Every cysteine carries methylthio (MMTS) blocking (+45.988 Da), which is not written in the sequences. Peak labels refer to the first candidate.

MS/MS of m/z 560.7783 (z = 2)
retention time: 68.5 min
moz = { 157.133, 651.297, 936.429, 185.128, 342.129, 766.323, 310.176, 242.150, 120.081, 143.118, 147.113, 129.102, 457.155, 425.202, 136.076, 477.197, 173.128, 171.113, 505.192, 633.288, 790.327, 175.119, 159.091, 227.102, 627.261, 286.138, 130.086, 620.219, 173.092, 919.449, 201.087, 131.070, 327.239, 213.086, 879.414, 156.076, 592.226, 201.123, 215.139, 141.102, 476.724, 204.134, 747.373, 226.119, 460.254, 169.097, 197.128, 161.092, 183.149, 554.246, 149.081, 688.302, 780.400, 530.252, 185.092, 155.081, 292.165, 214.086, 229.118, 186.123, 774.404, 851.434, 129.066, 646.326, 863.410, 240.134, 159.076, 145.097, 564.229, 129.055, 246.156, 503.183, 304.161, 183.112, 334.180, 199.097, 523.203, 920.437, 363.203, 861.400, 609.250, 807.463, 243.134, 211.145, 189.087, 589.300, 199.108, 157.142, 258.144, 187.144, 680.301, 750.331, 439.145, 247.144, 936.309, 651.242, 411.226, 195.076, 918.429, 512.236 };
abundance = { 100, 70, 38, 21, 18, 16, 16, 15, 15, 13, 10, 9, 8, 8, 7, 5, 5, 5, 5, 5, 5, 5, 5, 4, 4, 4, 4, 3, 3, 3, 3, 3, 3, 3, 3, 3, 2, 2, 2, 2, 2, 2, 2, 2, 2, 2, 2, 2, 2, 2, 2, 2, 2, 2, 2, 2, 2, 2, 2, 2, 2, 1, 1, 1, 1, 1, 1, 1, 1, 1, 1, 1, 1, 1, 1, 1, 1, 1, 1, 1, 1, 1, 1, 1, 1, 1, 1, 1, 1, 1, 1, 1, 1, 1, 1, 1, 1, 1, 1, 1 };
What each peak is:
| m/z | ion |
|---|---|
| 129.102 | y1-H2O |
| 130.086 | y1-NH3 |
| 136.076 | Y immonium |
| 143.118 | internal IG-CO |
| 147.113 | y1 |
| 157.133 | a2 |
| 171.113 | internal IG |
| 185.092 | internal DP-CO |
| 185.128 | b2 |
| 199.108 | internal PE-CO |
| 201.123 | internal ID-CO |
| 213.086 | internal DP |
| 227.102 | internal PE |
| 229.118 | internal ID |
| 242.150 | b3 |
| 286.138 | internal GID |
| 292.165 | y2-H2O |
| 310.176 | y2 |
| 342.129 | internal DPE |
| 425.202 | y3 |
| 457.155 | internal DPED |
| 505.192 | internal PEDY |
| 554.246 | y4 |
| 633.288 | y5-H2O |
| 651.297 | y5 |
| 766.323 | y6 |
| 861.400 | y7-H2O |
| 879.414 | y7 |
| 936.429 | y8 |
Rank 1: AIGIDPEDYK
Match confidence: confident
Modifications: none | Calculated mass: 1119.5448 Da | Explained intensity: 73% | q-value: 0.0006

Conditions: The sample was taken from Marchantia polymorpha. Protein digestion was performed with trypsin. The mass spectrometer used was Orbitrap Exploris 480, with HCD as the fragmentation method.